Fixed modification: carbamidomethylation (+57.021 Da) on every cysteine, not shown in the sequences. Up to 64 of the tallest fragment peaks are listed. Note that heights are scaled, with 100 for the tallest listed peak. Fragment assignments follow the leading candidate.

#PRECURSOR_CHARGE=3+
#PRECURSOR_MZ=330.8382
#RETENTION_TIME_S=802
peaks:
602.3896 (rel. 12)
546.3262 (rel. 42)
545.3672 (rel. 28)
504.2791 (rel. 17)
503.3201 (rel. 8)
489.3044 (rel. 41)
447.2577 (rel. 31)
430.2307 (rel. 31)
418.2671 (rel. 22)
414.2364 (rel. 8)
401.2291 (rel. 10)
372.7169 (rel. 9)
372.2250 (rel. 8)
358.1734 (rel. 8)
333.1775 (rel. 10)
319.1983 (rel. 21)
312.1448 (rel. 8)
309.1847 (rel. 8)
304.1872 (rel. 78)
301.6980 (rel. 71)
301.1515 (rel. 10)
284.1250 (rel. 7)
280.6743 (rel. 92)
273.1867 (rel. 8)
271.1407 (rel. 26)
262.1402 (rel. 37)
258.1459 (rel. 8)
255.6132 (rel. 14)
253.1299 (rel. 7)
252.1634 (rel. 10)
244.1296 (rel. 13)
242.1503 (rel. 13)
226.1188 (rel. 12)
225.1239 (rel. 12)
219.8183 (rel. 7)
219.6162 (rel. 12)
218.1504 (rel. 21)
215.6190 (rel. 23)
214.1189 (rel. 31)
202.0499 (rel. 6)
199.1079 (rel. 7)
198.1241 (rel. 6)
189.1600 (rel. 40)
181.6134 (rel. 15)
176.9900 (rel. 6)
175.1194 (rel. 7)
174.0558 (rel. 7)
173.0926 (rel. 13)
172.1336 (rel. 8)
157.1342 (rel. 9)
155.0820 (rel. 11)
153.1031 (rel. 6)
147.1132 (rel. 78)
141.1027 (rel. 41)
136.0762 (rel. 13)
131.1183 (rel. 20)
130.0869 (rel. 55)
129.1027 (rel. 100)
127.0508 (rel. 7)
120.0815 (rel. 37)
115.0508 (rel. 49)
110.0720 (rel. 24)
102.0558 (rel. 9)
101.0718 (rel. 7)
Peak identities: 147.1132 (y1+ +K), 333.1775 (y3+ +GE), 430.2307 (y4+ +P), 215.6190 (y4++), 301.1515 (y6++ +GN), 129.1027 (y1-H2O+), 130.0869 (y1-NH3+), 258.1459 (y2-H2O+), 102.0558 (imm. E), 120.0815 (imm. F)
Call: K(gg)FGNPGEK
Confidence: 99%
Formula: C43H67N13O14; Monoisotopic mass: 989.4930 Da; Precursor error: -0.3 ppm; Matched intensity: 25%; Source protein: Probable ATP-dependent RNA helicase DDX5 (DDX5, P17844); Protein positions: 33-40; Species: Homo sapiens; Neutral mass: 989.493 Da

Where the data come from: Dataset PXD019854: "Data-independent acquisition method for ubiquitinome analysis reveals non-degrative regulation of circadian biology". This one is from Homo sapiens. Conditions of this sample: strain: U2OS; material: cells; treatment: MG132 (proteasome inhibitor); dose: 10 µM; time: 4 h; medium: DMEM with 10% fetal bovine serum; extract: diGly (K-ε-GG) antibody enrichment; fraction: pool P1. Digested with trypsin. Measured on Q Exactive (HCD).